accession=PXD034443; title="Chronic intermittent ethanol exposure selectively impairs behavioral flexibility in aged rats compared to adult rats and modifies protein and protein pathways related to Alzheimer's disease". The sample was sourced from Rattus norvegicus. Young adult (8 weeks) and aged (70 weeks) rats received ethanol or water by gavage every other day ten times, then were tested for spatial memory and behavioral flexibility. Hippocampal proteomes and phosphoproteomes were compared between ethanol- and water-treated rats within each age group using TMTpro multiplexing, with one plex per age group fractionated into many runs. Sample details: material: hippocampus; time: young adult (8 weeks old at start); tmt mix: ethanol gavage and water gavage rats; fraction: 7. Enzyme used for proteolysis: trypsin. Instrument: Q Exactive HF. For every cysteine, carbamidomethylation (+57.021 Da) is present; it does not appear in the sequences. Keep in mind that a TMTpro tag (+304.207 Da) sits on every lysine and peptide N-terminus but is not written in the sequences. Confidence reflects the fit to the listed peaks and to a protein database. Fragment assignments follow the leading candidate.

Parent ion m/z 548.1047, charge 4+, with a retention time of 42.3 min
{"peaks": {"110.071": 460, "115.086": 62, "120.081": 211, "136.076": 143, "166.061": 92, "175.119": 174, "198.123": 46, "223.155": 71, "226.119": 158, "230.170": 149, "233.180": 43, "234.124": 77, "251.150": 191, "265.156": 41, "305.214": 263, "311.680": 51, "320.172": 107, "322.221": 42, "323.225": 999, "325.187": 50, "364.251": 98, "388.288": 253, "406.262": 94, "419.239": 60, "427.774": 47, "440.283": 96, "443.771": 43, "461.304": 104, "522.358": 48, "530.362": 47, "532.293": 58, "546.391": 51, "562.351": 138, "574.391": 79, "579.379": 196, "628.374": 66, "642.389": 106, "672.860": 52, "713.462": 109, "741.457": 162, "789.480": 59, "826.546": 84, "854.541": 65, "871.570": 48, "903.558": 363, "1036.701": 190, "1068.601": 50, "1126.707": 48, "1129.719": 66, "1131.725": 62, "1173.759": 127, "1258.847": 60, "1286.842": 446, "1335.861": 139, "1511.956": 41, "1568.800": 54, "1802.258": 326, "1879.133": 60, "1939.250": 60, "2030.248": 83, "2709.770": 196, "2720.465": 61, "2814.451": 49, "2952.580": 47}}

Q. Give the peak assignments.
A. 579.379 (y2); 903.558 (y5); 1335.861 (y6); 642.389 (b3); 741.457 (b4); 854.541 (b5); 427.774 (b5^2); 1286.842 (b6); 1511.956 (b8); 562.351 (y2-NH3); 789.480 (y4-NH3); 443.771 (y5-NH3^2); 713.462 (a4); 826.546 (a5); 1258.847 (a6); 325.187 (PQV internal); 110.071 (imm(H)); 305.214 (cleaved tag)

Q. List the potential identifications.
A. LHSVLKPQVQK
Assignment confidence: very high
Alternatives: n/a

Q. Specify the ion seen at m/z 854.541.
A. At m/z 854.541: b5, corresponding to the first 5 residues (LHSVL), charge 1+.